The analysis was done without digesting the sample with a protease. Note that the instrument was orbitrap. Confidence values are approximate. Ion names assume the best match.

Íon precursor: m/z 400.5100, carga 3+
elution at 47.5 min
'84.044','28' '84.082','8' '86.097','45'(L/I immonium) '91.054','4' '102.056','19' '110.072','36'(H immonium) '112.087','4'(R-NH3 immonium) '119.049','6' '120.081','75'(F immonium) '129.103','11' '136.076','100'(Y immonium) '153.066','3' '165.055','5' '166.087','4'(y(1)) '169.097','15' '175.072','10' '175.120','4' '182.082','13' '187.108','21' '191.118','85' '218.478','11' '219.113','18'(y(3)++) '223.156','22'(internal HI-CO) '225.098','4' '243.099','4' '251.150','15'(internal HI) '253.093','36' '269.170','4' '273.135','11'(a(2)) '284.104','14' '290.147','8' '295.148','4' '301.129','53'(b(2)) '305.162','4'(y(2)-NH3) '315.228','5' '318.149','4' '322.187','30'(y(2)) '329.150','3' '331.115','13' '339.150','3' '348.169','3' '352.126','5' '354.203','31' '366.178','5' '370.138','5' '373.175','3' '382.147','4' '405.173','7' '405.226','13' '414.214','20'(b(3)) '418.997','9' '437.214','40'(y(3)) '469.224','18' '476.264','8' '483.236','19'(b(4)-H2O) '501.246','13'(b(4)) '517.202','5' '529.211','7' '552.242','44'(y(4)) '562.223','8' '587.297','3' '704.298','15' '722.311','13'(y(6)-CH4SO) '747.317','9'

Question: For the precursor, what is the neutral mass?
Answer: Result 1198.508 Da; calc: (m/z − 1.00728) × 3.

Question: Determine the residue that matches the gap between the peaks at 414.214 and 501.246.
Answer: The spacing comes out at 87.032. That corresponds to serine (S), residue mass 87.032.

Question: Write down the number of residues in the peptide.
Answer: Length: 9 residues.

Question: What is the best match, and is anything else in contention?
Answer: YHISM[+15.9949]DDRF, probability 99%

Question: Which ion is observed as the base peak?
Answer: The annotation at m/z 136.076 is Y immonium, which stands for the immonium ion of tyrosine.